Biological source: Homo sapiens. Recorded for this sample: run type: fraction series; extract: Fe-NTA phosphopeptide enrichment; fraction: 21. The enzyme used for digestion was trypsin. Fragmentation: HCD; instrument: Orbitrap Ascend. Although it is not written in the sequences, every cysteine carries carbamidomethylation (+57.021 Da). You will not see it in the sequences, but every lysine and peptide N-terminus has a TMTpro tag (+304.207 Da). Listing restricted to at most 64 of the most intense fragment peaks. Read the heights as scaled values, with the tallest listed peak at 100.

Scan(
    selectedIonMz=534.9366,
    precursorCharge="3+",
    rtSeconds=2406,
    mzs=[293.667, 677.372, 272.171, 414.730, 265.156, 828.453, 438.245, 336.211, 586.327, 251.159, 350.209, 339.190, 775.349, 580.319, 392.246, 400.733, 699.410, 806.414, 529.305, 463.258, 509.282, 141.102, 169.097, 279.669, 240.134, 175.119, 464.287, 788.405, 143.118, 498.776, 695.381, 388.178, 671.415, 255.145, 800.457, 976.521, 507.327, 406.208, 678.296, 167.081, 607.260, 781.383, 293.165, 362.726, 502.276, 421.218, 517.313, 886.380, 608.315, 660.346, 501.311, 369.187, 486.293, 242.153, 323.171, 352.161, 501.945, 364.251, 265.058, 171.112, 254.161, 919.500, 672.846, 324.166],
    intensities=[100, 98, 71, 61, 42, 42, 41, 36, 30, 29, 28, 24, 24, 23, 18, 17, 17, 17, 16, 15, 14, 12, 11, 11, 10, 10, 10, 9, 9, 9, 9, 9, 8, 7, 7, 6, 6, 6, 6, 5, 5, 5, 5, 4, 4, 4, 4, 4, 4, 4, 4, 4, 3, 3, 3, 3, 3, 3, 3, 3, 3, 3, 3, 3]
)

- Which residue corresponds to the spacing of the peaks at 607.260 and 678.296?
  A gap of 71.036 fits alanine (A), residue mass 71.037.

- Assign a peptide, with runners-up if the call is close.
  SHGLEPAAPS(ph)PR, near certain

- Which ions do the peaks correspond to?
  141.102 internal PA-CO, 143.118 internal GL-CO, 169.097 internal PA, 171.112 internal GL, 175.119 y1, 240.134 internal PAA, 254.161 y2-H2O, 255.145 y2-NH3, 265.058 internal PS(ph), 265.156 b2^2, 272.171 y2, 293.667 b3^2, 339.190 y7-H3PO4^2, 350.209 b4^2, 364.251 a1, 388.178 y7^2, 392.246 b1, 414.730 b5^2, 438.245 y4-H3PO4, 463.258 b6^2, 498.776 b7^2, 501.311 a2, 502.276 p-H3PO4^3, 509.282 y5-H3PO4, 529.305 b2, 580.319 y6-H3PO4, 586.327 b3, 607.260 y5, 671.415 a4, 677.372 y7-H3PO4, 678.296 y6, 699.410 b4, 775.349 y7, 800.457 a5, 806.414 y8-H3PO4, 828.453 b5, 886.380 y8-H2O, 919.500 y9-H3PO4, 976.521 y10-H3PO4

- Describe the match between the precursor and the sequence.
  Expected m/z 534.9369; deviation -0.5 ppm.

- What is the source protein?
  Proline-rich protein 12 (PRR12, Q9ULL5), residues 856 to 867.

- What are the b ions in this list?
  b1, b2, b3, b4, b5, b6 and b7.